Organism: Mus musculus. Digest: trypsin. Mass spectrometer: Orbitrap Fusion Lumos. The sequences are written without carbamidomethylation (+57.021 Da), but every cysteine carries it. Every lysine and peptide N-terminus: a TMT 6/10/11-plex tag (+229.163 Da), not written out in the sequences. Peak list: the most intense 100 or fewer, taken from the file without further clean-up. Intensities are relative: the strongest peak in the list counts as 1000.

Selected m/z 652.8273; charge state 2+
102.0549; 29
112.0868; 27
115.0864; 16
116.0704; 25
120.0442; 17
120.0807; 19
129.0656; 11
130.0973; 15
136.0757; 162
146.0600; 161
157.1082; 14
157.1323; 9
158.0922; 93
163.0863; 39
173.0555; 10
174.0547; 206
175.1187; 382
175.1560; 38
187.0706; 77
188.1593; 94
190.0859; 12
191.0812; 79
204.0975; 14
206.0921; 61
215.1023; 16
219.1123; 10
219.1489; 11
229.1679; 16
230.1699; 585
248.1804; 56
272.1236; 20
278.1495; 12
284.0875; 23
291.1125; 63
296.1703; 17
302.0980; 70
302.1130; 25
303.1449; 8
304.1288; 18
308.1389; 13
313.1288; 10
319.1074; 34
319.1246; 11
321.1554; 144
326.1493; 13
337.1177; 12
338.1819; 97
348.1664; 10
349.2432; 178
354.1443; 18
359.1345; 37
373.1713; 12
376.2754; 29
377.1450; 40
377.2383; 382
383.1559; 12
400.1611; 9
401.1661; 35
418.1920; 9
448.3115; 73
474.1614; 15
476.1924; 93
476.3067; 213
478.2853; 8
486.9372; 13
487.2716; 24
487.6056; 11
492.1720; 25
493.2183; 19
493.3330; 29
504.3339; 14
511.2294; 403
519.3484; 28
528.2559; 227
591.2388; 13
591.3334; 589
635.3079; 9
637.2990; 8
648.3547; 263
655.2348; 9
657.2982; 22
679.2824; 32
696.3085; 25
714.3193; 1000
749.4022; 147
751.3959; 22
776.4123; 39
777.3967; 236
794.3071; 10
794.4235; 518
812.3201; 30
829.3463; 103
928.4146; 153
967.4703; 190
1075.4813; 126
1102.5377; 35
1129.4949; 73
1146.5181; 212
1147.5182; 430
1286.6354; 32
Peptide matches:
* FVDGEW[+3.9949]YR, probability 90%
Elemental formula: C58[13C]4H86N13[15N]O17; Theoretical neutral mass: 1303.6400 Da; Precursor mass error: +0.0 ppm; Cleavages seen: 7 of 7; From protein: Staphylococcal nuclease domain-containing protein 1 (Snd1, Q78PY7); Position in protein: 740-747; Protein's organism: Mus musculus
Peak labels: 714.3193 (y5) | 591.3334 (b3) | 230.1699 (tag ion) | 511.2294 (y3-NH3) | 377.2383 (b1) | 175.1187 (y1) | 648.3547 (b4) | 777.3967 (b5) | 528.2559 (y3) | 476.3067 (b2) | 967.4703 (b6) | 349.2432 (a1) | 136.0757 (imm Y) | 928.4146 (y7) | 749.4022 (a5) | 321.1554 (y2-NH3) | 829.3463 (y6) | 338.1819 (y2) | 158.0922 (y1-NH3) | 187.0706 (int GE) | 448.3115 (a2) | 302.0980 (int DGE) | 377.1450 (int GEW[+3.9949]) | 359.1345 (int GEW[+3.9949]-H2O) | 401.1661 (int VDGE) | 812.3201 (y6-NH3) | 102.0549 (imm E) | 112.0868 (imm R-NH3) | 696.3085 (y5-H2O) | 492.1720 (int DGEW[+3.9949]) | 284.0875 (int DGE-H2O) | 657.2982 (y4) | 272.1236 (int VDG) | 120.0807 (imm F) | 354.1443 (int W[+3.9949]Y) | 215.1023 (int VD) | 157.1082 (y1-H2O) | 326.1493 (int W[+3.9949]Y-CO) | 173.0555 (int DG)